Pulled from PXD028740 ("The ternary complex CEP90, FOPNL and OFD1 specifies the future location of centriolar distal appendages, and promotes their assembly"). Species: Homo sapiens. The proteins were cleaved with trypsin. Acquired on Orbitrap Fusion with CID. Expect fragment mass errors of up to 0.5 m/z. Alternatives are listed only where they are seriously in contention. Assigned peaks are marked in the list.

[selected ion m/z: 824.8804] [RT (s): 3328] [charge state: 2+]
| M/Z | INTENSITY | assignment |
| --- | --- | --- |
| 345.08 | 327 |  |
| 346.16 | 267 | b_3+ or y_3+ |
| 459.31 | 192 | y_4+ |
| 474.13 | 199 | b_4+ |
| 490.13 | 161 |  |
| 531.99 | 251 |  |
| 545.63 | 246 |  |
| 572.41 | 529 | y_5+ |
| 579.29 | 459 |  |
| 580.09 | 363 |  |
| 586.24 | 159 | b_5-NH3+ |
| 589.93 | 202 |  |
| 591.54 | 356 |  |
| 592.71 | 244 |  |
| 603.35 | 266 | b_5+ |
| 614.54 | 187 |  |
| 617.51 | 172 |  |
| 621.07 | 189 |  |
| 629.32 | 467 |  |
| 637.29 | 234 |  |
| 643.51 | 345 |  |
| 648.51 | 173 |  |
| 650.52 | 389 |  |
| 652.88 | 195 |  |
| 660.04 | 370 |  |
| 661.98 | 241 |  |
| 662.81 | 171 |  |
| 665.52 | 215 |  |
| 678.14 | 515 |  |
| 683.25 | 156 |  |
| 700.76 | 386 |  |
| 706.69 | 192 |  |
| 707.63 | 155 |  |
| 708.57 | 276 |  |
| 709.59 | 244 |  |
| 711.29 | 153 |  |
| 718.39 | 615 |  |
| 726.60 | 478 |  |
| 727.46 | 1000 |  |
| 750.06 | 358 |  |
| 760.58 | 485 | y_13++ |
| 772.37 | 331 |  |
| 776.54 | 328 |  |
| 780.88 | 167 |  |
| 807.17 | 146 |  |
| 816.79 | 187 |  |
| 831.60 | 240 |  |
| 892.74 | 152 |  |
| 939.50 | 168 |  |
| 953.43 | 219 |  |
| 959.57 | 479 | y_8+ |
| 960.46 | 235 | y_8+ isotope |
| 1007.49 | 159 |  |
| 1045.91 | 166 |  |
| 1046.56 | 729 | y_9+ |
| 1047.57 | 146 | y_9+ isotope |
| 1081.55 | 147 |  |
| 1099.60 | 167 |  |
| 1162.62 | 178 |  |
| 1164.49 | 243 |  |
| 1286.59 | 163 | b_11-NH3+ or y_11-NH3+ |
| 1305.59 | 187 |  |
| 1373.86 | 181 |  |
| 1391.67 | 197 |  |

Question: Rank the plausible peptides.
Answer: ESEQESEEEILAQK [99%]

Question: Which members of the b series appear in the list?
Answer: b4 and b5.